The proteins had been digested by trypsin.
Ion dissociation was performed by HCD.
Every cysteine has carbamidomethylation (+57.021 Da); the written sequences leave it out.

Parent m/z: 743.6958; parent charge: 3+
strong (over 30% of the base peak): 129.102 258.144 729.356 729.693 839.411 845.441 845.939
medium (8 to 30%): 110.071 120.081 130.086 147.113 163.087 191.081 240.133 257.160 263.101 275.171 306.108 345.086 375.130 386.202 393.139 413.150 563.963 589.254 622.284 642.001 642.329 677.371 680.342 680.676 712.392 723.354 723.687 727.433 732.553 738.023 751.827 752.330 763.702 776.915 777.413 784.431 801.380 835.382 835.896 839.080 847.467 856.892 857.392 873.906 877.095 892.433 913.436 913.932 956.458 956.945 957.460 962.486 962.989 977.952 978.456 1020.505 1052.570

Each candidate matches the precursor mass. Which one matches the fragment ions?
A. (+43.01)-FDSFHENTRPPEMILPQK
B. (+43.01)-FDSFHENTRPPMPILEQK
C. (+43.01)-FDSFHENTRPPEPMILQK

Candidate B.

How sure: 99%
Annotated peaks:
  147.113 y(1)
  275.171 y(2)
  727.433 y(6)
  1052.570 y(9)
  712.392 y(12)++
  776.915 y(13)++
  845.441 y(14)++
  962.486 y(16)++
  680.342 y(17)+++
  191.081 b(1)
  306.108 b(2)
  393.139 b(3)
  589.254 b(9)++
  751.827 b(12)++
  856.892 b(14)++
  913.436 b(15)++
  977.952 b(16)++
  129.102 y(1)-H2O
  130.086 y(1)-NH3
  257.160 y(2)-H2O
  258.144 y(2)-NH3
  386.202 y(3)-H2O
  375.130 b(3)-H2O
  163.087 a(1)
  738.023 precursor-NH3+++
  110.071 H immonium
  120.081 F immonium
  680.676 y(17)+++ 13C
  752.330 b(12)++ 13C
  777.413 y(13)++ 13C
  845.939 y(14)++ 13C
  857.392 b(14)++ 13C
  913.932 b(15)++ 13C
  962.989 y(16)++ 13C
  978.456 b(16)++ 13C